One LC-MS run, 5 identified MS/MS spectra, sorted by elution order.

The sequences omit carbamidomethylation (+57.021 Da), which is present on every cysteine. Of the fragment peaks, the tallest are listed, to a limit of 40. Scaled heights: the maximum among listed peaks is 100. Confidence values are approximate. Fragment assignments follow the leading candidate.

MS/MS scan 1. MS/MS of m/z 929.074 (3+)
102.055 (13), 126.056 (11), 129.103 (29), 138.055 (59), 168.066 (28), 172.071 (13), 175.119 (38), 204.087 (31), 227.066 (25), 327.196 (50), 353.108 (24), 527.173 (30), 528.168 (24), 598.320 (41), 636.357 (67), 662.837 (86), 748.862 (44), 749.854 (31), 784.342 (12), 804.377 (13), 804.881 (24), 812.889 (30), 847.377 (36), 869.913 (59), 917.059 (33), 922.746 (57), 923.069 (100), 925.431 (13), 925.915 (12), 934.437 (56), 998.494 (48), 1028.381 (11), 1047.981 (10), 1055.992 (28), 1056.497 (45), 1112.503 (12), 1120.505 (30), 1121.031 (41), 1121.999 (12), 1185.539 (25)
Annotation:
175.119 → y1 +R
327.196 → y5^2+
598.320 → y10^2+
662.837 → y11^2+ +E
748.862 → y13^2+ +GD
812.889 → y14^2+ +Q
869.913 → y15^2+ +N
934.437 → y16^2+ +E
998.494 → y17^2+ +K
1055.992 → y18^2+ +D
1120.505 → y19^2+ +E
847.377 → y22^3+ +GNE
636.357 → y5-NH3
804.377 → y14-NH3^2+
925.431 → y16-H2O^2+
925.915 → y16-NH3^2+
227.066 → b2-H2O
527.173 → b5-H2O
1028.381 → b9-H2O
102.055 → a1
922.746 → parent-H2O^3+
923.069 → parent-NH3^3+
172.071 → internal-GN
804.881 → y14-NH3^2+ isotope
1056.497 → y18^2+ isotope
Proposed sequence: EDGNEEDKENQGDETQGQQPPQRR via the M+1 peak
Confidence: 90%
Other contenders: none close
Cleavages seen: 12 of 23

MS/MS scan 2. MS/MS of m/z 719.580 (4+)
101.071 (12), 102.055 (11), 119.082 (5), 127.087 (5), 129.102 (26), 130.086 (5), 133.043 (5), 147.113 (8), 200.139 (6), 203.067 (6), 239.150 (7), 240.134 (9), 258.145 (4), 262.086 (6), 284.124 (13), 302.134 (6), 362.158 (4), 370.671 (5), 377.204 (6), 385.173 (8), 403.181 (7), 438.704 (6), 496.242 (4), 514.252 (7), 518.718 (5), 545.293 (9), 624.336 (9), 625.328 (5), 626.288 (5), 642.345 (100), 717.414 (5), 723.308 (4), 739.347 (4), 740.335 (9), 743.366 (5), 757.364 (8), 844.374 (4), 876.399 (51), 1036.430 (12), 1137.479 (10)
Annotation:
147.113 → y1 +K
377.204 → y3 +TE
545.293 → y5 +PA
642.345 → y6 +P
743.366 → y14^2+
626.288 → y17^3+ +EDM[Oxidation]
757.364 → b7
129.102 → y1-H2O
130.086 → y1-NH3
258.145 → y2-H2O
624.336 → y6-H2O
625.328 → y6-NH3
239.150 → b2-H2O
240.134 → b2-NH3
739.347 → b7-H2O
740.335 → b7-NH3
370.671 → b7-NH3^2+
101.071 → a1
200.139 → internal-KA
284.124 → internal-ADP
302.134 → internal-ATE
496.242 → internal-PPATE
102.055 → imm(E)
Proposed sequence: QKNSGQNLEEDM[Oxidation]GQSEQKADPPATEK
Confidence: 90%
Other contenders: none close
Cleavages seen: 7 of 25

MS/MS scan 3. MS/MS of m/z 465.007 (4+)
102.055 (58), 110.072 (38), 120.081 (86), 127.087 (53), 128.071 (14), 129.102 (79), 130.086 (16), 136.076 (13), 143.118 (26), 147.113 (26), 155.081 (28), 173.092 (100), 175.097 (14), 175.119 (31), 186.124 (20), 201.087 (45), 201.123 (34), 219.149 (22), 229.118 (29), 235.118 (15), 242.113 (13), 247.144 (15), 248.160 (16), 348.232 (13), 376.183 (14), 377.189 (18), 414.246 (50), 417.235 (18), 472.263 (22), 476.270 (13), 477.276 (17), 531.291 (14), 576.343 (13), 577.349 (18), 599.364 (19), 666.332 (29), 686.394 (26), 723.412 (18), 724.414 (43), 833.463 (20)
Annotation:
175.119 → y1 +R
414.246 → y4 +PAA
599.364 → y6 +GK
686.394 → y7 +S
833.463 → y8 +F
417.235 → y8^2+
531.291 → y10^2+ +VE
666.332 → b7-NH3
242.113 → internal-PSG
102.055 → imm(E)
120.081 → imm(F)
Proposed sequence: [Carbamyl]-GRPSGKGIVEFSGKPAAR
Confidence: 90%
Other contenders: none close
Cleavages seen: 6 of 17

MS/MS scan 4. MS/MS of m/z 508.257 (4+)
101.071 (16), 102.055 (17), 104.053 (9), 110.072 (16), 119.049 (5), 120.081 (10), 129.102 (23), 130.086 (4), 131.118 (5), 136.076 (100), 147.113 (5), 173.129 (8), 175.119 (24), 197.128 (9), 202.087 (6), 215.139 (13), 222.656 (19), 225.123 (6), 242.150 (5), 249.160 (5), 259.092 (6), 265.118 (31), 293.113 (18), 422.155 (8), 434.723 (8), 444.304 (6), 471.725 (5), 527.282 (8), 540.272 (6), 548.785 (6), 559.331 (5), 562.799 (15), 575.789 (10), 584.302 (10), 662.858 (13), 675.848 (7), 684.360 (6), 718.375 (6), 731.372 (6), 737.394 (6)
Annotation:
175.119 → y1 +R
444.304 → y3 +LR
222.656 → y3^2+
559.331 → y4 +D
434.723 → y7^2+ +HGD
527.282 → y9^2+ +GK
562.799 → y10^2+ +A
662.858 → y12^2+ +SL
718.375 → y13-NH3^2+
242.150 → internal-LQ
259.092 → internal-EE
101.071 → imm(Q)
102.055 → imm(E)
110.072 → imm(H)
136.076 → imm(Y)
Proposed sequence: [Carbamyl]-YEELQSLAGKHGDDLRR
Confidence: 98%
Other contenders: none close
Cleavages seen: 7 of 16

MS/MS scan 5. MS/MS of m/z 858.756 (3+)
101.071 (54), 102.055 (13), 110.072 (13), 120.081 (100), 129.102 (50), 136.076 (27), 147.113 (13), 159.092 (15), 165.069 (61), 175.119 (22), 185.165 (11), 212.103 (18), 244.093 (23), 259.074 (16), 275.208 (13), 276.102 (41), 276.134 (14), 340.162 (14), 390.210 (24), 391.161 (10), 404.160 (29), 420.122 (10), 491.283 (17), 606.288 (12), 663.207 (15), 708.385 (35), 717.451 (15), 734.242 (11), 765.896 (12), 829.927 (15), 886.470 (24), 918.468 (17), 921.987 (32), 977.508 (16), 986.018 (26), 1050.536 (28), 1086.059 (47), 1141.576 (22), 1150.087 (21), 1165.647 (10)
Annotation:
175.119 → y1 +R
390.210 → y4 +GAS
606.288 → y6 +SE
918.468 → y9 +AQI
708.385 → y13^2+
765.896 → y14^2+ +D
829.927 → y15^2+ +Q
886.470 → y16^2+ +L
921.987 → y17^2+ +A
986.018 → y18^2+ +Q
1050.536 → y19^2+ +E
1086.059 → y20^2+ +A
1150.087 → y21^2+ +Q
276.102 → b2 +M[Oxidation]Q
404.160 → b3 +Q
977.508 → y18-NH3^2+
1141.576 → y21-NH3^2+
212.103 → b2-CH4SO
259.074 → b2-NH3
340.162 → b3-CH4SO
244.093 → internal-QD
101.071 → imm(Q)
102.055 → imm(E)
Proposed sequence: M[Oxidation]QQAEQALQDILRDAQISEGASR
Confidence: 99%
Other contenders: none close
Cleavages seen: 13 of 22

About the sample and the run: The specimen is from Homo sapiens. The study compares the proteins secreted by human tracheal/bronchial epithelial cells (hBEC) and small airway epithelial cells (hSAEC), with and without RSV infection. It profiles both culture supernatants and isolated exosomes. A workflow set up in telomerase-immortalized cells was then applied to three independently derived primary cultures. The enzyme used for digestion was trypsin. Fragmentation mode: HCD.